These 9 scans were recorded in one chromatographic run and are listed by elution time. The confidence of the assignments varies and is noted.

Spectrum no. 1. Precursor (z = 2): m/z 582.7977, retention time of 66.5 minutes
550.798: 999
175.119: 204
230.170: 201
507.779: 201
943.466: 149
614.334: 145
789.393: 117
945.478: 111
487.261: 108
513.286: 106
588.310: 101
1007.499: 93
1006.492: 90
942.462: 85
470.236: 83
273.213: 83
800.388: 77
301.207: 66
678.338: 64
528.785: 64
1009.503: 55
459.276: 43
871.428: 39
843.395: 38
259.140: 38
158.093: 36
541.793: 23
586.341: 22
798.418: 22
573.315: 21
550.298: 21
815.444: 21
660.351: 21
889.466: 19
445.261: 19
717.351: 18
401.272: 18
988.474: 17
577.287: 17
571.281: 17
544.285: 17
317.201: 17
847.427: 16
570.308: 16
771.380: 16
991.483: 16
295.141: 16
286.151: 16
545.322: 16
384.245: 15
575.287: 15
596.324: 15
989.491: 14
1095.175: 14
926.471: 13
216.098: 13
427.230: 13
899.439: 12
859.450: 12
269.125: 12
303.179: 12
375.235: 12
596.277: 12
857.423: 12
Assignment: not identified

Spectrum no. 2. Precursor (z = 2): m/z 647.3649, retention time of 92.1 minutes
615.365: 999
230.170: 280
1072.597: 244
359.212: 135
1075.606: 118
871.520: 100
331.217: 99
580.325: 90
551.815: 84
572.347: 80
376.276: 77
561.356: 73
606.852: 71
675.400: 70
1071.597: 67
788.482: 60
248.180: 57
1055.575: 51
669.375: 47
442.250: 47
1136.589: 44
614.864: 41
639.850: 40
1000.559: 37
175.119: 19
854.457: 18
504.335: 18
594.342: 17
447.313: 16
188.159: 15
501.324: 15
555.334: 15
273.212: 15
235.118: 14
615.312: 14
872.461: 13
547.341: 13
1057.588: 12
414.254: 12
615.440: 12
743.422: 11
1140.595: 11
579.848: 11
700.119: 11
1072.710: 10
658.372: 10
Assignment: [TMT6plex]-EM[Oxidation]LNGQK[TMT6plex]
Reliability: 95%
Fragment annotation: 376.276 is y1, 504.335 is y2, 561.356 is y3, 675.400 is y4, 788.482 is y5, 359.212 is b1, 658.372 is y4-NH3, 871.520 is y6-CH4SO, 442.250 is b2-CH4SO, 555.334 is b3-CH4SO, 669.375 is b4-CH4SO, 854.457 is b6-CH4SO, 331.217 is a1, 615.365 is precursor-CH4SO^2+, 230.170 is tag ion

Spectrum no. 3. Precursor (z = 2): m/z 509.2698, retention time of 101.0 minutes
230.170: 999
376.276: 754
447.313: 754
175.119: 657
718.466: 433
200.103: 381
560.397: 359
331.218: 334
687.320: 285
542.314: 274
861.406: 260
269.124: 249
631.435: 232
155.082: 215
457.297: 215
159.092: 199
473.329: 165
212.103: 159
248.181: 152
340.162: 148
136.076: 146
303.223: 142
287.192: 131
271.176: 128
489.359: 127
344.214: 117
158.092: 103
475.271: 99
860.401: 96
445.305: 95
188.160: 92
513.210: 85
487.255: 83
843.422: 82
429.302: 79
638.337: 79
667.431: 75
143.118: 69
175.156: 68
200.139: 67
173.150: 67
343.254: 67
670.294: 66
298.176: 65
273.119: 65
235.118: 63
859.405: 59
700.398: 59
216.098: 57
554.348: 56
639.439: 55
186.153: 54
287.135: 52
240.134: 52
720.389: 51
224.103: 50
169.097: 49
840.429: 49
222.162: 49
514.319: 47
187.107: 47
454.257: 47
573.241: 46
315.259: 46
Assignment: no confident match

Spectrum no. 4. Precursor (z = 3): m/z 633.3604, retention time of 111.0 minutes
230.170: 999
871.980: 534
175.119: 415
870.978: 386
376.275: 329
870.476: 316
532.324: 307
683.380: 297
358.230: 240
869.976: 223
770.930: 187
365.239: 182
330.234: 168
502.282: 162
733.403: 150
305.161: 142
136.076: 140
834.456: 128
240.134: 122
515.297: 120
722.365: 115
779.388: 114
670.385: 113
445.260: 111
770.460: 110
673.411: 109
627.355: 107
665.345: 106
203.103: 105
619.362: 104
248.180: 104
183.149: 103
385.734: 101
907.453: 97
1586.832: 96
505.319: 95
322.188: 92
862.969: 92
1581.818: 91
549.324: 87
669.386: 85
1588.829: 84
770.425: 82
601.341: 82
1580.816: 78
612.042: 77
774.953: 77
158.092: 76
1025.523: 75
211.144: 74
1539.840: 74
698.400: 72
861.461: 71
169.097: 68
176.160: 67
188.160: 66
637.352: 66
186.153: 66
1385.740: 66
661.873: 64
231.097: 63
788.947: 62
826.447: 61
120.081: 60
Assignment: unidentified

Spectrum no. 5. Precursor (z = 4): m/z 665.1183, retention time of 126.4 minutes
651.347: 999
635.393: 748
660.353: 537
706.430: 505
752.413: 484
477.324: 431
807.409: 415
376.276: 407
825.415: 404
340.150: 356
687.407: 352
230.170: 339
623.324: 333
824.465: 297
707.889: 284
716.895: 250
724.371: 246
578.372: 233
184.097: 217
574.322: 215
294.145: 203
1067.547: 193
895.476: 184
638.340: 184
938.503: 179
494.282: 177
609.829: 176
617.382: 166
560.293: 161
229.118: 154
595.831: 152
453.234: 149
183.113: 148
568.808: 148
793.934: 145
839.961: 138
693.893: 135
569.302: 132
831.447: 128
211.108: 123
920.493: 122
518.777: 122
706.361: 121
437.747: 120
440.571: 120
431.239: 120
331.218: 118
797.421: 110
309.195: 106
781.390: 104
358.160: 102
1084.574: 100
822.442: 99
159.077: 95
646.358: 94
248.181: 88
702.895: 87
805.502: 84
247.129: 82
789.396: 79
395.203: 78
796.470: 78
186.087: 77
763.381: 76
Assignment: unassigned

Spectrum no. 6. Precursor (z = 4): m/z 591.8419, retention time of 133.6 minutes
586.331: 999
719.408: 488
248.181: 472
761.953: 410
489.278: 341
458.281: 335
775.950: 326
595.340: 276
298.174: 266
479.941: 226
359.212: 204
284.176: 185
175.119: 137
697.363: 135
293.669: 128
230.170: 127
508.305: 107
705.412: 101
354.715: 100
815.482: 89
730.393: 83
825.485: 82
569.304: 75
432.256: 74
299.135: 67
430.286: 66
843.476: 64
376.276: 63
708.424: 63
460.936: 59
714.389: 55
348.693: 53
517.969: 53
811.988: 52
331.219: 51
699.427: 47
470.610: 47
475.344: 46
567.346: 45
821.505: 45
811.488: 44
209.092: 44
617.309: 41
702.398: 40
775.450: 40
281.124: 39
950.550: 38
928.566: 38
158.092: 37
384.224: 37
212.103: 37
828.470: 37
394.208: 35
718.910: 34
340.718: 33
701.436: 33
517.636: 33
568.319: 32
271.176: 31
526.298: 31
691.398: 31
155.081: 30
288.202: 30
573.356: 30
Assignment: not identified

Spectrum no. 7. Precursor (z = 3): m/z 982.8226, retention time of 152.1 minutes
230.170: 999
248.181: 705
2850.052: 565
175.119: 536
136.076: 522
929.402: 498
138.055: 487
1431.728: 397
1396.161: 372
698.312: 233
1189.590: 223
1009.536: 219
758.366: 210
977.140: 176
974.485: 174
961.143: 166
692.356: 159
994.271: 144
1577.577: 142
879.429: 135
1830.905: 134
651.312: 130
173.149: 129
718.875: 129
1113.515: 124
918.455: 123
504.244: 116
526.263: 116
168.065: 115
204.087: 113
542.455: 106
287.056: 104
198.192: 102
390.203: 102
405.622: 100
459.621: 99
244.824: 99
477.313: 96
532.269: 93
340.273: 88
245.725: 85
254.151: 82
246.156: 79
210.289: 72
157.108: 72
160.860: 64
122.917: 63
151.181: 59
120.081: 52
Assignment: [TMT6plex]-C[Carbamidomethyl]NFYDNK[TMT6plex]DLEC[Carbamidomethyl]VTNLQEVAR
Reliability: 90%
Fragment annotation: 175.119 is y1, 246.156 is y2, 1189.590 is y10, 1431.728 is y12, 1009.536 is y15^2+, 390.203 is b1, 504.244 is b2, 651.312 is b3, 929.402 is b5, 758.366 is b8^2+, 879.429 is b10^2+, 157.108 is y1-H2O, 977.140 is precursor-NH3^3+, 120.081 is imm. F, 136.076 is imm. Y, 230.170 is tag ion

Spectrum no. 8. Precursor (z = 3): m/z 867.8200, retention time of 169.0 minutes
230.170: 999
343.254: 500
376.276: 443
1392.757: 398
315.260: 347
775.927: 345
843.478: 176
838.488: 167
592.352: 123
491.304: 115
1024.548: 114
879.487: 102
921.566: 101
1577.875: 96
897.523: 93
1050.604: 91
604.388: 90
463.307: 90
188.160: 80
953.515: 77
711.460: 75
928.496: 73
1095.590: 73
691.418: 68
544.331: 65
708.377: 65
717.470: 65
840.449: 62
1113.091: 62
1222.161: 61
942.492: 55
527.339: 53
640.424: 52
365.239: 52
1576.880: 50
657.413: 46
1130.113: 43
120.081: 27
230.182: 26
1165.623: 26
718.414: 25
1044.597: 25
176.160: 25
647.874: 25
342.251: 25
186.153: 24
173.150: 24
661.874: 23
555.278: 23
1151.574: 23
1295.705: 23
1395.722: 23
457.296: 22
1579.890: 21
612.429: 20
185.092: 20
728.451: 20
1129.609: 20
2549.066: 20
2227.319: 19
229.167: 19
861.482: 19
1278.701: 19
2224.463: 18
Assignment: unidentified

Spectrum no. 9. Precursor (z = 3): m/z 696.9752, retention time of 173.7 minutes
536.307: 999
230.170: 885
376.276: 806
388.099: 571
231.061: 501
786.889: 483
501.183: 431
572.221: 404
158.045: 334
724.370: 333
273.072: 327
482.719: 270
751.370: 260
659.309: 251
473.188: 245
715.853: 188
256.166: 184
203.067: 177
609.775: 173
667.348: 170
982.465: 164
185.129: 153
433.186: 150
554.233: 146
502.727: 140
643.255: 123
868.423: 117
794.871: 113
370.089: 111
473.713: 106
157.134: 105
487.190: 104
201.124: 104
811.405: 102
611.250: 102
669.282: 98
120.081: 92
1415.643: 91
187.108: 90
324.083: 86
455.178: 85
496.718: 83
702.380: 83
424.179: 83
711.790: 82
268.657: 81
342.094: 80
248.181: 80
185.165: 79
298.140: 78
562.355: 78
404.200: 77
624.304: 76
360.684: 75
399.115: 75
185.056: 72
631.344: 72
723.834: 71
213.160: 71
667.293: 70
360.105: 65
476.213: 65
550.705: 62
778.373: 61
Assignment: unidentified

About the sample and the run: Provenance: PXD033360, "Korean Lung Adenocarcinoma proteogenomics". Derived from Homo sapiens. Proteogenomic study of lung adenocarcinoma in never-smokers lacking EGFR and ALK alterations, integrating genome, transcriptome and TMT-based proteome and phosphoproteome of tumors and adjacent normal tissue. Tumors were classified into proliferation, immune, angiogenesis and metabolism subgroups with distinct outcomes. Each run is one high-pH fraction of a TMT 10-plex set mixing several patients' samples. Sample details: material: lung tissue; clinical group: never-smoker lung adenocarcinoma without EGFR or ALK alteration; extract: tryptic peptides, high-pH reversed-phase fraction, global proteome; fraction: 11. Proteolysis: trypsin. Mass spectrometer Q Exactive, fragmentation HCD.